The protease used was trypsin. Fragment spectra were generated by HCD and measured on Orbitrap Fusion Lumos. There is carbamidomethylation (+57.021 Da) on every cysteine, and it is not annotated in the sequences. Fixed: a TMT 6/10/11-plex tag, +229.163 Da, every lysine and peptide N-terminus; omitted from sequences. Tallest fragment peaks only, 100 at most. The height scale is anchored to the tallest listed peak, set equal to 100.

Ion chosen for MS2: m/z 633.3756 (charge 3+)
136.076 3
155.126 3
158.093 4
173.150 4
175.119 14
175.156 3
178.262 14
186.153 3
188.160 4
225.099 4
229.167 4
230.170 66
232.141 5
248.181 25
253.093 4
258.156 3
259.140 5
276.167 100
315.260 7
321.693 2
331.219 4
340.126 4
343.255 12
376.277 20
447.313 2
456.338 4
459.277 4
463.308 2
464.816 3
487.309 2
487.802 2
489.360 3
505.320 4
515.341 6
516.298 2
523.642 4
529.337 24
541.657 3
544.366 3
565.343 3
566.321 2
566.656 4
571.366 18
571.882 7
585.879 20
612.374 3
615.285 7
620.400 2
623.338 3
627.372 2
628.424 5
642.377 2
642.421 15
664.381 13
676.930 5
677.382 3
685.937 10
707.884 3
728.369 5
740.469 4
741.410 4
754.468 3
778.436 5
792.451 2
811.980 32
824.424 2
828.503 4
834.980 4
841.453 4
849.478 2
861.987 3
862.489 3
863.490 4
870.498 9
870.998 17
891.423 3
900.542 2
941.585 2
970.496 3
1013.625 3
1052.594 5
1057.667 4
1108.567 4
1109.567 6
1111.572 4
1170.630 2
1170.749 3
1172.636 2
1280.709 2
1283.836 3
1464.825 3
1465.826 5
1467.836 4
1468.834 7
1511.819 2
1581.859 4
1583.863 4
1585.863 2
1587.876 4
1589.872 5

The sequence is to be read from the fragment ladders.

With a charge of 3+, the precursor at m/z 633.3756 amounts to 1897.105 Da as a neutral molecule.

y ions read from the C-terminal end; the starting point is water plus a proton (19.018):
y1 175.119: +156.101 = R
y2 276.167: +101.048 = T
y? 615.285: +339.118 = a gap that this step does not resolve
y? 728.369: +113.084 = L/I
y? 841.453: +113.084 = L/I
y? 970.496: +129.043 = E
MH+ minus the last y ion: 927.62 = a gap that this step does not resolve

From a start of one proton (1.007), the b ions read from the N-terminal end:
b1 343.255: +342.248 = L/I with the terminal +229.16
b2 456.338: +113.083 = L/I
b3 571.366: +115.028 = D
b5 1057.667: +486.301 = tentatively E + K(+229.16), order unknown
b6 1170.749: +113.082 = L/I
b7 1283.836: +113.087 = L/I

Joining the ladders at b 571.366 and y 970.496: 357.26 = K(+229.16)

Result: LLDKELL<339.118>TR, incomplete where a mass is shown. Any L could be I.

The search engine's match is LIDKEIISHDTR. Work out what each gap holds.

SHD weighs 339.118, for the gap of 339.118.
Total: 1897.104 Da calculated, 1897.105 Da from the precursor.

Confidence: confident
Assigned peaks:
- y1-NH3, 158.093
- y1, 175.119
- internal SH, 225.099
- cleaved tag, 230.170
- internal HD, 253.093
- y2-H2O, 258.156
- y2-NH3, 259.140
- y2, 276.167
- a1, 315.260
- internal SHD, 340.126
- b1, 343.255
- b2, 456.338
- b4++, 464.816
- internal KE, 487.309
- b5++, 529.337
- b3, 571.366
- b6++, 585.879
- y5, 615.285
- p-H2O+++, 627.372
- b7++, 642.421
- y9++, 664.381
- b8-H2O++, 676.930
- b8++, 685.937
- y6, 728.369
- b9++, 754.468
- y11++, 778.436
- b10++, 811.980
- y7-NH3, 824.424
- y7, 841.453
- y8, 970.496
- b5, 1057.667
- b6, 1170.749
- b7, 1283.836